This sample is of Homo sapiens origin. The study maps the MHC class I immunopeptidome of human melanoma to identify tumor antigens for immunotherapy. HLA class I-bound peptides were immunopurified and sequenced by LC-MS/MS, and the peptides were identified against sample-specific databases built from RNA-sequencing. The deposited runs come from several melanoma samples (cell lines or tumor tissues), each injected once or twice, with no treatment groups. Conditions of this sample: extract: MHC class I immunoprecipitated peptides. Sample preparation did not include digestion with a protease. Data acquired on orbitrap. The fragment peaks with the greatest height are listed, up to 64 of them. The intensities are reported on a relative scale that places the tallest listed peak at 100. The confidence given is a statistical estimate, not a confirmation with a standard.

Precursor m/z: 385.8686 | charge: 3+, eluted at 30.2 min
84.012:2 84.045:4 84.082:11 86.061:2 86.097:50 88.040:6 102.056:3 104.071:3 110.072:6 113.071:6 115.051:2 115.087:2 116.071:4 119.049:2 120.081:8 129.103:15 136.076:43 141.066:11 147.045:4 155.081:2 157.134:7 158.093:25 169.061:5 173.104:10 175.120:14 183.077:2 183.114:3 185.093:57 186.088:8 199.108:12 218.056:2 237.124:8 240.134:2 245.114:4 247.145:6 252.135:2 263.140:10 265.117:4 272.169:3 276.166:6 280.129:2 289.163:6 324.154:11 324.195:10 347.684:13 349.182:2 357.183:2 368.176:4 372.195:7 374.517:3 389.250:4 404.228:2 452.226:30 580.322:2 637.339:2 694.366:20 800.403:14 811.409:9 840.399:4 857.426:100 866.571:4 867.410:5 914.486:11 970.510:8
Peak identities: {"y1": 175.120, "y2": 289.163, "y3": 452.226, "y4": 580.322, "y5": 637.339, "y6": 694.366, "y6++": 347.684, "y7++": 404.228, "y1-NH3": 158.093, "Imm-K-NH3": 84.082, "Imm-L/I": 86.097, "Imm-Y": 136.076}
Candidates, best first:
1. YNAIGGKYNR, very strong
Chemical formula: C51H78N16O15 | Calculated mass: 1154.5833 Da | Precursor mass error: +0.6 ppm | Matched intensity: 33% | Bonds covered: 7 of 9 | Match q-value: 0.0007 | Organism: Homo sapiens | Observed mass: 1154.584 Da | Residues whose order the peaks leave open: Y1-A3